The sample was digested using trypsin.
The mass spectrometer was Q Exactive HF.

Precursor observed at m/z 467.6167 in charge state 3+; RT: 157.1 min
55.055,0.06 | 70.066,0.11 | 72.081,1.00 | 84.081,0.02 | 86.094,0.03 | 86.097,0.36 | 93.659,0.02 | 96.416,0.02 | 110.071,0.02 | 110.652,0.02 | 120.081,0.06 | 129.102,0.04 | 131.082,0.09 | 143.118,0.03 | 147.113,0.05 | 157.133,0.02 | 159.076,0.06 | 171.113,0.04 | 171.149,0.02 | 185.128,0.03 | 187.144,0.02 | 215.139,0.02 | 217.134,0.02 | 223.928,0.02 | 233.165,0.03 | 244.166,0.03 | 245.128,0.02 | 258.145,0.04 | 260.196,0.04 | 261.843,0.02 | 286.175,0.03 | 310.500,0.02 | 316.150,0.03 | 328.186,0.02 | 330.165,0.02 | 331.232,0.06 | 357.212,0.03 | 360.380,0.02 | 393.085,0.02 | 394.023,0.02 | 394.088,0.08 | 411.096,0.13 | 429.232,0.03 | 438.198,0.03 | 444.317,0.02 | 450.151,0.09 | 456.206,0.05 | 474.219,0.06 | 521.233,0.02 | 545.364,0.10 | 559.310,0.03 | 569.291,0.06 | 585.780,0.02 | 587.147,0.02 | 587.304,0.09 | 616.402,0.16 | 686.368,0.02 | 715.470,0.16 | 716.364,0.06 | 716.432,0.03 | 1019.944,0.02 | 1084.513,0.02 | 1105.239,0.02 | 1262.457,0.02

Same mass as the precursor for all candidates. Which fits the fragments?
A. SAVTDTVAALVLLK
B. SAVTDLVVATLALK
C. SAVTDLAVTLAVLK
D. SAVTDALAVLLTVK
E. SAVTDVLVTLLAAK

B, SAVTDLVVATLALK. Matched b and y ion counts: 6 for A, 12 for B, 6 for C, 4 for D and 7 for E.

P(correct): 0.99
Fragment matches: 72.081 is V immonium; 84.081 is K-NH3 immonium; 86.097 is L/I immonium; 129.102 is y1-H2O; 131.082 is a2; 143.118 is internal AV-CO; 147.113 is y1; 157.133 is internal LA-CO; 159.076 is b2; 171.113 is internal AV; 185.128 is internal LA; 187.144 is internal TL-CO; 215.139 is internal TL; 258.145 is b3; 260.196 is y2; 286.175 is internal ATL; 316.150 is internal VTD; 328.186 is internal DLV; 330.165 is internal TDL; 331.232 is y3; 357.212 is internal ATLA; 429.232 is internal VTDL; 444.317 is y4; 456.206 is b5-H2O; 474.219 is b5; 545.364 is y5; 559.310 is a6; 569.291 is b6-H2O; 587.304 is b6; 616.402 is y6; 686.368 is b7; 715.470 is y7